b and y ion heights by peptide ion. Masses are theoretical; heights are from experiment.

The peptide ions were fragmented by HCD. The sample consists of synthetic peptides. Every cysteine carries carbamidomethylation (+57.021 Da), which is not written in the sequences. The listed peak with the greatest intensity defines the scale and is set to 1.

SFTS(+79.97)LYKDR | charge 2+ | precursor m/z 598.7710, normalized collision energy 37
m/z: 581.30 | I: 1.000 y4
m/z: 694.39 | I: 0.620 y5
m/z: 175.12 | I: 0.570 y1
m/z: 418.24 | I: 0.300 y3
m/z: 290.15 | I: 0.180 y2
m/z: 235.11 | I: 0.060 b2
m/z: 347.70 | I: 0.050 y5++
m/z: 291.16 | I: 0.040 y4++
m/z: 336.16 | I: 0.040 b3

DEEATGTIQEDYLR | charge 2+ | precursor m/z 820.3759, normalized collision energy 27
m/z: 1094.55 | I: 1.000 y9
m/z: 245.08 | I: 0.770 b2
m/z: 374.12 | I: 0.760 b3
m/z: 823.39 | I: 0.750 y6
m/z: 1195.60 | I: 0.730 y10
m/z: 936.48 | I: 0.460 y7
m/z: 445.16 | I: 0.420 b4
m/z: 1037.53 | I: 0.300 y8
m/z: 695.34 | I: 0.290 y5
m/z: 1266.63 | I: 0.270 y11
m/z: 546.20 | I: 0.210 b5
m/z: 451.27 | I: 0.190 y3
m/z: 566.29 | I: 0.160 y4
m/z: 175.12 | I: 0.120 y1
m/z: 288.20 | I: 0.090 y2
m/z: 704.27 | I: 0.090 b7
m/z: 598.30 | I: 0.080 y10++
m/z: 633.82 | I: 0.060 y11++
m/z: 1395.68 | I: 0.060 y12
m/z: 603.23 | I: 0.050 b6
m/z: 698.34 | I: 0.030 y12++
m/z: 817.36 | I: 0.030 b8
m/z: 519.27 | I: 0.020 y8++
m/z: 468.74 | I: 0.010 y7++
m/z: 547.78 | I: 0.010 y9++
m/z: 1074.46 | I: 0.010 b10

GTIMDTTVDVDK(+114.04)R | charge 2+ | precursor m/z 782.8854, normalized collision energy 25
m/z: 1162.57 | I: 1.000 y9
m/z: 746.38 | I: 0.960 y5
m/z: 946.50 | I: 0.690 y7
m/z: 1047.54 | I: 0.610 y8
m/z: 845.45 | I: 0.590 y6
m/z: 1293.61 | I: 0.540 y10
m/z: 417.26 | I: 0.400 y2
m/z: 647.31 | I: 0.370 y10++
m/z: 272.16 | I: 0.300 b3
m/z: 532.28 | I: 0.280 y3
m/z: 703.85 | I: 0.260 y11++
m/z: 631.35 | I: 0.210 y4
m/z: 619.28 | I: 0.150 b6
m/z: 518.23 | I: 0.120 b5
m/z: 403.20 | I: 0.100 b4
m/z: 175.12 | I: 0.090 y1
m/z: 581.79 | I: 0.080 y9++
m/z: 754.37 | I: 0.070 y12++
m/z: 720.32 | I: 0.060 b7
m/z: 819.39 | I: 0.050 b8
m/z: 1148.51 | I: 0.050 b11
m/z: 934.42 | I: 0.040 b9
m/z: 159.08 | I: 0.030 b2
m/z: 524.28 | I: 0.030 y8++
m/z: 1033.49 | I: 0.030 b10
m/z: 1406.69 | I: 0.020 y11

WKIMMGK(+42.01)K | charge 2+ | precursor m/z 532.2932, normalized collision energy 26
m/z: 749.40 | I: 1.000 y6
m/z: 636.32 | I: 0.360 y5
m/z: 315.18 | I: 0.220 b2
m/z: 439.25 | I: 0.160 y7++
m/z: 428.27 | I: 0.140 b3
m/z: 505.28 | I: 0.130 y4
m/z: 877.50 | I: 0.100 y7
m/z: 374.24 | I: 0.080 y3
m/z: 147.11 | I: 0.050 y1
m/z: 917.47 | I: 0.040 b7
m/z: 559.31 | I: 0.030 b4
m/z: 317.22 | I: 0.020 y2
m/z: 690.35 | I: 0.020 b5

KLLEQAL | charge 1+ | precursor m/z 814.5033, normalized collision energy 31
m/z: 683.41 | I: 1.000 b6
m/z: 612.37 | I: 0.430 b5
m/z: 484.31 | I: 0.360 b4
m/z: 355.27 | I: 0.210 b3
m/z: 573.32 | I: 0.150 y5
m/z: 331.20 | I: 0.100 y3
m/z: 686.41 | I: 0.100 y6
m/z: 460.24 | I: 0.090 y4
m/z: 203.14 | I: 0.040 y2
m/z: 242.19 | I: 0.030 b2